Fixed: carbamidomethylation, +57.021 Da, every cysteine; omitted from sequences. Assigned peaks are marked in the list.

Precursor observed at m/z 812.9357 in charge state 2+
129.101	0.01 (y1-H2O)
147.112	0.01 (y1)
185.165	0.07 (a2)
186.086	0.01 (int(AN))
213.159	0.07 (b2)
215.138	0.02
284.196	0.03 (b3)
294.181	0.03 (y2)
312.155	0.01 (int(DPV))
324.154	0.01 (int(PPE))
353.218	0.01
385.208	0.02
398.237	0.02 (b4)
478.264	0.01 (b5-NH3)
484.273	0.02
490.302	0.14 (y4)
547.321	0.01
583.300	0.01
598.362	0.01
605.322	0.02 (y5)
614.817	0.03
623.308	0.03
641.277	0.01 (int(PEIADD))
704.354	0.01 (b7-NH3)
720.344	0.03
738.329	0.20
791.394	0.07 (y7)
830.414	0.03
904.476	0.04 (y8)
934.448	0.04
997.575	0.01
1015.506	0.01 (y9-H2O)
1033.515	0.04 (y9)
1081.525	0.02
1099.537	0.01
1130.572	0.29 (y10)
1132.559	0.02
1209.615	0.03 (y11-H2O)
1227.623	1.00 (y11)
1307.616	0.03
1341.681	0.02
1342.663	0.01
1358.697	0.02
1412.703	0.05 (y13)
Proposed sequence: LVANPPEIADDPVFK (99%)
Backbone bonds with an ion: 11 of 14
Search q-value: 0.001

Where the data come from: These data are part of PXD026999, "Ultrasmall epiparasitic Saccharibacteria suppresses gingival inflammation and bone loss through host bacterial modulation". The sample is from Schaalia odontolytica. The study asks how association with the ultrasmall epibiont Saccharibacteria (TM7) changes its host bacterium Schaalia odontolytica XH001 and its ability to induce periodontal inflammation. Cell wall proteomes of XH001 cultures with and without the TM7 epibiont (5 biological replicates each) were compared by nanoLC-MS/MS. Sample details: material: cell wall; medium: brain heart infusion (BHI) broth; time: 24 h growth; extract: mutanolysin-released cell wall proteins. Digestion enzyme: trypsin. The peptides were measured on Orbitrap Fusion.